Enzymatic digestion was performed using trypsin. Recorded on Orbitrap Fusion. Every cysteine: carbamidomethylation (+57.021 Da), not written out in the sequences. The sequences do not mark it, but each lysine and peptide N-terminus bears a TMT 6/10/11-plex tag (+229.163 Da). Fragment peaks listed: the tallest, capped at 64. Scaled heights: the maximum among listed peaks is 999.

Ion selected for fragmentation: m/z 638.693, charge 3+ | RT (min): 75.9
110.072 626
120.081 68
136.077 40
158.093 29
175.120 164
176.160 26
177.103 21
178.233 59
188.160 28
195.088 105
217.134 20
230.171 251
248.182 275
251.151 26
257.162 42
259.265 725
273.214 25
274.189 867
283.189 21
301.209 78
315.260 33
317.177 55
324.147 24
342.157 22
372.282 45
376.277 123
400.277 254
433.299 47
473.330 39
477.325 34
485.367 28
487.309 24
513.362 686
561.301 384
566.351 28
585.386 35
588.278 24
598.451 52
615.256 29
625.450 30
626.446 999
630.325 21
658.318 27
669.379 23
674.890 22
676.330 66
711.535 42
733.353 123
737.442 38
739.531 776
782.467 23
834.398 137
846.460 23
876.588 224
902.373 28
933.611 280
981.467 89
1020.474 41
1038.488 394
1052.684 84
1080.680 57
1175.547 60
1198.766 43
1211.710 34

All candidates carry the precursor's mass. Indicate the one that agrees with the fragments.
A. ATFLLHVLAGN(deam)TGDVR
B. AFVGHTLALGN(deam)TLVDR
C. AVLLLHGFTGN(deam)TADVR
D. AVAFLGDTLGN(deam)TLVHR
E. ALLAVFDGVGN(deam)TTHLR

It's C: AVLLLHGFTGN(deam)TADVR. Matches (b and y ions) = 3 for A, 2 for B, 18 for C, 3 for D and 2 for E.

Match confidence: 99%
Explained peaks: b4+ 626.45; y2+ 274.19; b5+ 739.53; b3+ 513.36; immonium H 110.07; y10+ 1038.49; y5+ 561.30; b7+ 933.61; b2+ 400.28; intact tag 230.17; b6+ 876.59; y1+ 175.12; y8+ 834.40; y7+ 733.35; int HG 195.09; y9+ 981.47; a8+ 1052.68; b1+ 301.21; immonium F 120.08; y6+ 676.33; y11+ 1175.55; b8+ 1080.68; a4+ 598.45; a2+ 372.28; y2-NH3+ 257.16; a5+ 711.54; y10-H2O+ 1020.47; y1-NH3+ 158.09; a3+ 485.37; y6-H2O+ 658.32; int LH 251.15; a1+ 273.21; y11++ 588.28; int HGF 342.16